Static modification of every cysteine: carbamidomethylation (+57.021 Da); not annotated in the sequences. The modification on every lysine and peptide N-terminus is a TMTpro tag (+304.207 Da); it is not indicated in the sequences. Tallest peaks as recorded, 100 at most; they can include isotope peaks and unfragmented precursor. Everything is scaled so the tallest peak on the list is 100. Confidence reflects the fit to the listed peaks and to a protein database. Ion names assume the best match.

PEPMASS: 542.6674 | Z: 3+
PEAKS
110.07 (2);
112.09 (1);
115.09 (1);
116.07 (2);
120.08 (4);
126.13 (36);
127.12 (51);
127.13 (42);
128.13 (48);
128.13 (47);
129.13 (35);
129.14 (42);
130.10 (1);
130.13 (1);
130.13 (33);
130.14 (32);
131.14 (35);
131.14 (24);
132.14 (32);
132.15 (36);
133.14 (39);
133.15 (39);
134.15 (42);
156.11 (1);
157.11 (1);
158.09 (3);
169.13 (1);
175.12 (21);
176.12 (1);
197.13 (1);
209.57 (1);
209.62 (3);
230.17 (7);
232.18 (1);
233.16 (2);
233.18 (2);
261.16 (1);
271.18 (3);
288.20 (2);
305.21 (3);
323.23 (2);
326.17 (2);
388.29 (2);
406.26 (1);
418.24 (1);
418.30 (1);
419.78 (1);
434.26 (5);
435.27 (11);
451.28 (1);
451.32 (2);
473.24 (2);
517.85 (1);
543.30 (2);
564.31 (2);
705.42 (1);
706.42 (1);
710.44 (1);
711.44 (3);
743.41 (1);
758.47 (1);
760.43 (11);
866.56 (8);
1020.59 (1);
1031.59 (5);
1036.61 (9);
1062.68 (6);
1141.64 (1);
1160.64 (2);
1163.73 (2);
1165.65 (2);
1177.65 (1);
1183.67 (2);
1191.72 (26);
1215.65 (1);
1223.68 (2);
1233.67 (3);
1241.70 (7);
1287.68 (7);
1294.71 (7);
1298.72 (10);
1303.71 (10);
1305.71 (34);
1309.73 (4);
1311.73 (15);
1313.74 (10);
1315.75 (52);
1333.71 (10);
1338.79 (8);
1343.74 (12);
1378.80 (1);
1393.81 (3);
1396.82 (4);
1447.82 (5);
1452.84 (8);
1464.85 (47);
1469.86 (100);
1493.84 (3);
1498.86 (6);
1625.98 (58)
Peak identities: y1 +R (175.12); y2 +I (288.20); y3 +F (435.27); y4 +E (564.31); y6 +PV (760.43); b1 +E (434.26); b2 +K (866.56); b4 +PV (1062.68); b5 +E (1191.72); b6 +F (1338.79); y1-H2O (157.11); y1-NH3 (158.09); y2-NH3 (271.18); y3-NH3 (418.24); y3-NH3²⁺ (209.62); y6-NH3 (743.41); a1 (406.26); a5 (1163.73); precursor (1625.98); imm R-NH3 (112.09); imm F (120.08); intact tag (305.21); tag reporter (126.13); tag reporter (127.12); tag reporter (127.13); tag reporter (128.13); tag reporter (128.13); tag reporter (129.13); tag reporter (129.14); tag reporter (130.13); tag reporter (130.13); tag reporter (130.14); tag reporter (131.14); tag reporter (131.14); tag reporter (132.14); tag reporter (132.15); tag reporter (133.14); tag reporter (133.15); tag reporter (134.15); y1+i (176.12)
Peptide call: EKPVEFIR (confident)
Mods: only the fixed ones | Elemental formula: C63[13C]14H126N14[15N]4O19 | Precursor error: +0.4 ppm | Bond coverage: 6 of 7 | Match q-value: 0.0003 | Species: Python bivittatus | Precursor neutral mass: 1624.980 Da | Order not fixed by the main ion series: P3-V4

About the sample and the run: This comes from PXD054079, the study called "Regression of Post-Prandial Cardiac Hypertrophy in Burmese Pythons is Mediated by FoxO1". Sample species: Python bivittatus. Experimental condition: material: heart ventricle tissue; mixed: pooled feeding timepoints (TMT multiplex). The enzyme used for digestion was trypsin. The data come from Q Exactive HF-X. The peak lists were processed by MaxQuant, which moves fragments of known charge to their 1+ m/z.